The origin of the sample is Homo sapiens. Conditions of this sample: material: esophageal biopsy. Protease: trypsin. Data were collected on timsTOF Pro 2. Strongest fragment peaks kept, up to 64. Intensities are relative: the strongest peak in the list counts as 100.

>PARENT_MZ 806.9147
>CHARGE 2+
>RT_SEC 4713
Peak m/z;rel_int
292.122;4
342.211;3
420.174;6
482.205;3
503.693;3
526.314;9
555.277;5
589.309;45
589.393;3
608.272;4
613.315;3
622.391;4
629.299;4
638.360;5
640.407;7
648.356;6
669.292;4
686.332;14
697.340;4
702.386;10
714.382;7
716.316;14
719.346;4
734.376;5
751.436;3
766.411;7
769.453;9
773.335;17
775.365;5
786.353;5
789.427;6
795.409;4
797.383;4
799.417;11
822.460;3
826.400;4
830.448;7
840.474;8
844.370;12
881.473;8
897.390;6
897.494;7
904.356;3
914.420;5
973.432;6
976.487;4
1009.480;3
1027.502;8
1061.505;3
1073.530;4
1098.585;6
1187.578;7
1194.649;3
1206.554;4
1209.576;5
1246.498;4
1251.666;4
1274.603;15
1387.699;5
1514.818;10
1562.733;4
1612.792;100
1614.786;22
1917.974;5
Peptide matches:
* LQLATLEAGPGAAGAGSE (90%)
Modifications: none
Theoretical neutral mass: 1611.8104 Da
Backbone bonds with an ion: 5 of 17
Protein: Transmembrane protein 238 (TMEM238, C9JI98)
Protein's organism: Homo sapiens
Observed mass: 1611.815 Da
Ions assigned: 420.174 (y_5); 716.316 (y_9); 773.335 (y_10); 844.370 (y_11); 973.432 (y_12); 640.407 (b_6); 769.453 (b_7); 840.474 (b_8); 897.494 (b_9); 622.391 (b_6-H2O); 751.436 (b_7-H2O); 822.460 (b_8-H2O)